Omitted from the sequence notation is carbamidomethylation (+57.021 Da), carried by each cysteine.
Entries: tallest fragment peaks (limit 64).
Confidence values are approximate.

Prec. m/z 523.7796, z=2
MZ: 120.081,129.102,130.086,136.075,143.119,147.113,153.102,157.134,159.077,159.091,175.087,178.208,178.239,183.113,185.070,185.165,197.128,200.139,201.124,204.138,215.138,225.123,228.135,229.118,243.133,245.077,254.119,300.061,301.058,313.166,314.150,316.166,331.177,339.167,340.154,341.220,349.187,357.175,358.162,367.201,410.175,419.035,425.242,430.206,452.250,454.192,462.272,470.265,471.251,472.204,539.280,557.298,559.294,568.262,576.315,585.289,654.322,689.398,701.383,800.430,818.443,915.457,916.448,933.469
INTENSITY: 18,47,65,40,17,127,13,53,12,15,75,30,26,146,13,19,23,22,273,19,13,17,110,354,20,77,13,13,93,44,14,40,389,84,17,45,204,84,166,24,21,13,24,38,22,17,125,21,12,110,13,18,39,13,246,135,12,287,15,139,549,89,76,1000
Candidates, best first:
1. LDELNLW(ox)K	0.45
2. LDELNIW(ox)K	0.45
These differ only by I and L, which have the same mass.
Neutral mass: 1045.545 Da
Interpreted peaks (best match):
| m/z | ion |
|---|---|
| 147.11 | y1 |
| 349.19 | y2 |
| 462.27 | y3 |
| 576.32 | y4 |
| 689.40 | y5 |
| 818.44 | y6 |
| 933.47 | y7 |
| 229.12 | b2 |
| 358.16 | b3 |
| 585.29 | b5 |
| 129.10 | y1-H2O |
| 130.09 | y1-NH3 |
| 331.18 | y2-H2O |
| 559.29 | y4-NH3 |
| 800.43 | y6-H2O |
| 915.46 | y7-H2O |
| 916.45 | y7-NH3 |
| 340.15 | b3-H2O |
| 568.26 | b5-NH3 |
| 201.12 | a2 |
| 557.30 | a5 |
| 200.14 | int. LN-CO |
| 215.14 | int. EL-CO |
| 225.12 | int. EL-H2O |
| 228.14 | int. LN |
| 243.13 | int. EL |
| 245.08 | int. DE |
| 316.17 | int. LW(ox) |
| 339.17 | int. ELN-H2O |
| 341.22 | int. LNL |
| 357.18 | int. ELN |
| 470.27 | int. ELNL |
| 472.20 | int. DELN |
| 159.09 | W immonium |

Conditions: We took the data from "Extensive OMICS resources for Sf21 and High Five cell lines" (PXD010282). Organisms in this study: Spodoptera frugiperda and Trichoplusia ni. Experimental condition: strain: High Five; material: cells; extract: tryptic peptides, high pH reversed-phase prefractionated; method: MaxQuant Andromeda peak list, HCD FTMS. Protein cleavage by trypsin. Where isotope peaks gave a fragment's charge, it was converted to its singly charged m/z.